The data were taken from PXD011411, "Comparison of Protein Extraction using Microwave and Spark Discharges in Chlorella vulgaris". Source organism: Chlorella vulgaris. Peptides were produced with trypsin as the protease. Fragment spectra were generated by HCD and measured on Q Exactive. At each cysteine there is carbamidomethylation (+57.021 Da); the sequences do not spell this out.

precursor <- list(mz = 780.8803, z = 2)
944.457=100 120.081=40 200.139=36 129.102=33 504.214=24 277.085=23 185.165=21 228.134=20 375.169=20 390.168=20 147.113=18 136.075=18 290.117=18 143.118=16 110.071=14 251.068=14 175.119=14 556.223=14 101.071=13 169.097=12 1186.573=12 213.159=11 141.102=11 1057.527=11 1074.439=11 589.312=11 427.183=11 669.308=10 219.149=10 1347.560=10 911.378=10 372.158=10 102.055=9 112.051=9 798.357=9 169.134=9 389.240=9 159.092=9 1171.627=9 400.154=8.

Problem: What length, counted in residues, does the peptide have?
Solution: A total of 13 residues.

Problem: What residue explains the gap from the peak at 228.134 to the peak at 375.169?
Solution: gap=147.035; residue=methionine (M) with oxidation; residue mass=147.035

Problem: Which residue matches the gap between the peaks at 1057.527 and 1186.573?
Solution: The peaks are 129.046 apart, matching glutamate (E) with residue mass 129.043.

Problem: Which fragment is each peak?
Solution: 102.055 is E immonium; 129.102 is y1-H2O; 147.113 is y1; 200.139 is a2; 228.134 is b2; 372.158 is internal LM(ox)E-H2O; 375.169 is b3; 389.240 is y3; 390.168 is internal LM(ox)E; 427.183 is internal PEEA; 504.214 is b4; 556.223 is internal PEEAE; 589.312 is y5; 669.308 is internal PEEAEL; 944.457 is y8; 1057.527 is y9; 1186.573 is y10

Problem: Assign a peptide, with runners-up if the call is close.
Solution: NLM(ox)EIPEEAELEK (prob. 99%)

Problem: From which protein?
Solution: Uncharacterized protein (D9Q98_005498, A0A9D4TM56), residues 171 to 183.

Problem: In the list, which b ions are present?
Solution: b2, b3 and b4.

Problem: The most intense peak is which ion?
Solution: The signal at m/z 944.457 is annotated y8: the last 8 residues (PEEAELEK), charge 1+.

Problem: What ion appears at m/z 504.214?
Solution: The peak at m/z 504.214 belongs to b4, i.e. the first 4 residues (NLME), charge 1+.